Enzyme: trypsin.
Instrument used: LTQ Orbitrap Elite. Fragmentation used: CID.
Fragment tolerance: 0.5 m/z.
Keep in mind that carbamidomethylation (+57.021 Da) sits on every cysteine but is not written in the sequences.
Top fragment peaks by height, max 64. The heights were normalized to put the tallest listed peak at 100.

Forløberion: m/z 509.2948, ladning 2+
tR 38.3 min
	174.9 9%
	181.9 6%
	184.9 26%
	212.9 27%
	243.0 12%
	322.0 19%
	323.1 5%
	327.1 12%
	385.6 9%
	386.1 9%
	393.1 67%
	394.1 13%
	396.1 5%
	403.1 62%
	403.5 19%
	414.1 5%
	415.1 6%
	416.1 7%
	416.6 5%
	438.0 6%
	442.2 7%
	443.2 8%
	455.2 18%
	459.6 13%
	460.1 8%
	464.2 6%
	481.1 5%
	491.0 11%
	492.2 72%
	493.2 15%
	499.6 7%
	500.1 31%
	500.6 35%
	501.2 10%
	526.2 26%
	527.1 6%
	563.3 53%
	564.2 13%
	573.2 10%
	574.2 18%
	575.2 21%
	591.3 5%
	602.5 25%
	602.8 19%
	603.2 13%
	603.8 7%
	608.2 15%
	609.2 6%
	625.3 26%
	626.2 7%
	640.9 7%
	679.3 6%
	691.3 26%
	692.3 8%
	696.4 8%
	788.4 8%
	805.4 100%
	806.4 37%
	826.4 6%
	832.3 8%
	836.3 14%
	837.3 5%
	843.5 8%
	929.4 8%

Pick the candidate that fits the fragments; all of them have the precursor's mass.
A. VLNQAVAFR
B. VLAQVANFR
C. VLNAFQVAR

A, namely VLNQAVAFR. Count of matched b and y ions: 16 for A, 8 for B and 8 for C.

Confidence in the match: confident
Peak assignments:
ion	m/z
y1	174.9
b2	212.9
y2	322.0
b3	327.1
y3	393.1
y3 isotope	394.1
y7(2+)	403.1
b4-NH3	438.0
b4	455.2
y8(2+)	459.6
y4	492.2
y4 isotope	493.2
parent-H2O(2+)	500.6
b5	526.2
b5 isotope	527.1
y5	563.3
y5 isotope	564.2
b6-NH3	608.2
b6-NH3 isotope	609.2
b6	625.3
b6 isotope	626.2
b7-NH3	679.3
y6	691.3
y6 isotope	692.3
b7	696.4
y7-NH3	788.4
y7	805.4
y7 isotope	806.4
b8-NH3	826.4
b8	843.5